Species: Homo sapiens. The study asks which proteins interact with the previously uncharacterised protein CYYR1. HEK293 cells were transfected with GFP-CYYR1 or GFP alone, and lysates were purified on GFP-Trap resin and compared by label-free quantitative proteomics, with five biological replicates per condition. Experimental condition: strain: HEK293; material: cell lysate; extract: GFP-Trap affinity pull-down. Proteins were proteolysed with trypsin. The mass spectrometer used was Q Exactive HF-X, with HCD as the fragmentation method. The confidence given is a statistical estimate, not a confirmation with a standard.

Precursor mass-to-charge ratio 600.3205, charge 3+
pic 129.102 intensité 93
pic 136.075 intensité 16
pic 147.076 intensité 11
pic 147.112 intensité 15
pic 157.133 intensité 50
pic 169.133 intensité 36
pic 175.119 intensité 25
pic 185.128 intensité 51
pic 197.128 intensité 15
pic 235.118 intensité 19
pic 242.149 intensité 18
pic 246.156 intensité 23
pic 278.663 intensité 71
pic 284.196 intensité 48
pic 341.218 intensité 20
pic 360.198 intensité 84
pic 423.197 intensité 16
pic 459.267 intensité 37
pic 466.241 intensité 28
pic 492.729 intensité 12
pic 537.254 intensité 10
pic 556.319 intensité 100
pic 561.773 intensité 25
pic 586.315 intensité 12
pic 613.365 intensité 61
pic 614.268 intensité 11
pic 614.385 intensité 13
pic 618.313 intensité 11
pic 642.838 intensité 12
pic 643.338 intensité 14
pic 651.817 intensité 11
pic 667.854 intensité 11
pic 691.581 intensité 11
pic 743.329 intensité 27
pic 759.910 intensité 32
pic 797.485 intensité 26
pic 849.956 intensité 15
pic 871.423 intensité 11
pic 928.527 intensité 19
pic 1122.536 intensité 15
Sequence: RQAEEEKMALPELVR 90%
Mods: none; Formula: C76H131N23O25S; Mass error: -0.6 ppm; Bond coverage: 6 of 14; Protein: Ubiquitin carboxyl-terminal hydrolase 5 (USP5, P45974); Location: 510-524; Protein's organism: Homo sapiens; Measured neutral mass: 1797.940 Da; Residues the ladder does not order: R1-E6, P11-V14
Fragment assignments:
pic 129.102 intensité 93 "?"
pic 136.075 intensité 16 "?"
pic 147.076 intensité 11 "?"
pic 147.112 intensité 15 "?"
pic 157.133 intensité 50 "?"
pic 169.133 intensité 36 "?"
pic 175.119 intensité 25 "y1"
pic 185.128 intensité 51 "?"
pic 197.128 intensité 15 "?"
pic 235.118 intensité 19 "?"
pic 242.149 intensité 18 "?"
pic 246.156 intensité 23 "?"
pic 278.663 intensité 71 "?"
pic 284.196 intensité 48 "?"
pic 341.218 intensité 20 "?"
pic 360.198 intensité 84 "?"
pic 423.197 intensité 16 "?"
pic 459.267 intensité 37 "?"
pic 466.241 intensité 28 "?"
pic 492.729 intensité 12 "b8-H2O++"
pic 537.254 intensité 10 "b9++"
pic 556.319 intensité 100 "?"
pic 561.773 intensité 25 "?"
pic 586.315 intensité 12 "?"
pic 613.365 intensité 61 "y5"
pic 614.268 intensité 11 "?"
pic 614.385 intensité 13 "?"
pic 618.313 intensité 11 "?"
pic 642.838 intensité 12 "?"
pic 643.338 intensité 14 "?"
pic 651.817 intensité 11 "?"
pic 667.854 intensité 11 "?"
pic 691.581 intensité 11 "?"
pic 743.329 intensité 27 "b6"
pic 759.910 intensité 32 "?"
pic 797.485 intensité 26 "y7"
pic 849.956 intensité 15 "?"
pic 871.423 intensité 11 "b7"
pic 928.527 intensité 19 "y8"
pic 1122.536 intensité 15 "?"
Further peaks fit a co-eluting peptide: ALVLPHIASHHQVDPTEPVGGAR (4+, m/z 601.07): b2 185.128, y2 246.156, b3 284.196, y4 360.198, y5 459.267, y6 556.319